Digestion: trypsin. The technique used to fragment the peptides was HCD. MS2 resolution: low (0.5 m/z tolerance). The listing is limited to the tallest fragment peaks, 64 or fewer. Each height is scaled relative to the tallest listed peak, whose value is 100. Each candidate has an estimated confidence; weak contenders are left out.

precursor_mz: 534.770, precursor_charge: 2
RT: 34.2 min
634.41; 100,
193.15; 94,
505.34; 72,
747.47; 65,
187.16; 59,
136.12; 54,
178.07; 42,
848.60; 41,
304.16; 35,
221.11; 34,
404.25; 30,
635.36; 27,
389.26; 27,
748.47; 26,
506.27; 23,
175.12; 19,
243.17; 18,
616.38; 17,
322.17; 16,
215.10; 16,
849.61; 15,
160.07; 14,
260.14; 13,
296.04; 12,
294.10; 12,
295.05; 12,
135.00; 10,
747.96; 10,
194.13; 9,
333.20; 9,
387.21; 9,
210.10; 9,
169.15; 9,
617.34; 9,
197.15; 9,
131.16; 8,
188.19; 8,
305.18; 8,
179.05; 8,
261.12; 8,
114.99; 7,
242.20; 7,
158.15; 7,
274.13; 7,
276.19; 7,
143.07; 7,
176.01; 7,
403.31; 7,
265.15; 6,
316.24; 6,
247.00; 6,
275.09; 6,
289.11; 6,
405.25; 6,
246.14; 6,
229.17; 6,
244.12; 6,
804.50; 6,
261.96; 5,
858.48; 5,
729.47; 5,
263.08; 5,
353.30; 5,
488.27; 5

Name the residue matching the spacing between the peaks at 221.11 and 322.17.
Gap 101.06: threonine (T), residue mass 101.05.

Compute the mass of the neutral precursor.
The expression (m/z − 1.00728) × 2 evaluates to 1067.525 Da.

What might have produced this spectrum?
GYTLETASAR
Conf.: 0.99
Other contenders: none in contention

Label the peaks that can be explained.
136.12 [imm. Y]; 158.15 [y(1)-NH3]; 175.12 [y(1)]; 193.15 [a(2)]; 221.11 [b(2)]; 229.17 [y(2)-NH3]; 246.14 [y(2)]; 294.10 [a(3)]; 304.16 [b(3)-H2O]; 316.24 [y(3)-NH3]; 322.17 [b(3)]; 333.20 [y(3)]; 387.21 [y(4)-NH3]; 404.25 [y(4)]; 405.25 [y(4) M+1]; 488.27 [y(5)-NH3]; 505.34 [y(5)]; 506.27 [y(5) M+1]; 616.38 [y(6)-H2O]; 634.41 [y(6)]; 635.36 [y(6) M+1]; 729.47 [y(7)-H2O]; 747.47 [y(7)]; 848.60 [y(8)]; 849.61 [y(8) M+1]

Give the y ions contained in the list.
y1, y2, y3, y4, y5, y6, y7 and y8.

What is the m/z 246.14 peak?
m/z 246.14, ion y(2), the last 2 residues (AR), charge 1+.

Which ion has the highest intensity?
m/z 634.41 is y(6): the last 6 residues (ETASAR), charge 1+.